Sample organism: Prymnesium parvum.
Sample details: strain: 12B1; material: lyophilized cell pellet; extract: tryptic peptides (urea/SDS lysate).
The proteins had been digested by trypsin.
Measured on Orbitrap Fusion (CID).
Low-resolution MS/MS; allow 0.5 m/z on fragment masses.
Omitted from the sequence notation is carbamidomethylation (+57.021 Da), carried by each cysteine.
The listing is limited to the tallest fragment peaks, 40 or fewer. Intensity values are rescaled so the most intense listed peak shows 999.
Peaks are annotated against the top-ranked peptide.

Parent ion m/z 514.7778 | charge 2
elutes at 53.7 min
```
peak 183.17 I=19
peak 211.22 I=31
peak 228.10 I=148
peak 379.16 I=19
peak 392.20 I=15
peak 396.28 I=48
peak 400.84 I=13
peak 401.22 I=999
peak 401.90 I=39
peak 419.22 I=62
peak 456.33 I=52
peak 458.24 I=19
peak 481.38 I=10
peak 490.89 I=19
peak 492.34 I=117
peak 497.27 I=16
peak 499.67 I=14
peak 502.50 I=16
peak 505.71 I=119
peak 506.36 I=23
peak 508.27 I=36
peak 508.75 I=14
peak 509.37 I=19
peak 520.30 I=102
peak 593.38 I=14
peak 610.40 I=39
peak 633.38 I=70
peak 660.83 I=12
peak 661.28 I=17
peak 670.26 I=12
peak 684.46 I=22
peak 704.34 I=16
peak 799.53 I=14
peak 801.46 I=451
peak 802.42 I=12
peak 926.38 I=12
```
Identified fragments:
- b2-NH3, 211.22
- b2, 228.10
- b4, 396.28
- y3-H2O or y7(2+), 401.22
- y3, 419.22
- b5-NH3, 492.34
- parent-H2O(2+), 505.71
- y4, 520.30
- b6, 610.40
- y5, 633.38
- y7, 801.46
- y7+i, 802.42
Call: LNPALTPM[Oxidation]R
Reliability: confident
Competing matches: none
Monoisotopic mass: 1027.5485 Da
Explained intensity: 83%
Backbone bonds with an ion: 4 of 8
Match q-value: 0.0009
From protein: Uncharacterized protein (AB1Y20_008393, A0AB34ISZ6)
Protein's organism: Prymnesium parvum
Residues the ladder does not order: L1-N2, P3-A4, P7-R9